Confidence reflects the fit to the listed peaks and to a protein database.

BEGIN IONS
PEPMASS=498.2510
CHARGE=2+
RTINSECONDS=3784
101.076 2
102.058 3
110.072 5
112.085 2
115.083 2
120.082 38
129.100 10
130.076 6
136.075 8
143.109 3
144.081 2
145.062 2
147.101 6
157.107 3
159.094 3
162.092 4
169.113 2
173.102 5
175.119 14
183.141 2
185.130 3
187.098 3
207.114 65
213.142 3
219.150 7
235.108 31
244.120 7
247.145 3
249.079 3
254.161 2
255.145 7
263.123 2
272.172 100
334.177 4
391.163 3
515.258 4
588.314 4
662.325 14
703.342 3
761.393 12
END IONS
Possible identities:
1) SFVFQDPR (high)
Modifications: none
Chemical formula: C46H66N12O13
Mass error: +0.2 ppm
Bond coverage: 5 of 7
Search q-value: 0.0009
Identified fragments:
m/z 120.082: Imm-F
m/z 157.107: y1-H2O
m/z 175.119: y1
m/z 207.114: a2
m/z 219.150: internal FV-CO
m/z 235.108: b2
m/z 247.145: internal FV
m/z 254.161: y2-H2O
m/z 255.145: y2-NH3
m/z 272.172: y2
m/z 334.177: b3
m/z 391.163: internal FQD
m/z 515.258: y4
m/z 662.325: y5
m/z 761.393: y6

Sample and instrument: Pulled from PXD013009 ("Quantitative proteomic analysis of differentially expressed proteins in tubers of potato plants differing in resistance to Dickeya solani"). The sample is from Solanum tuberosum. Experimental condition: material: tuber tissue. Enzyme used for proteolysis: trypsin. Note that the instrument was Q Exactive.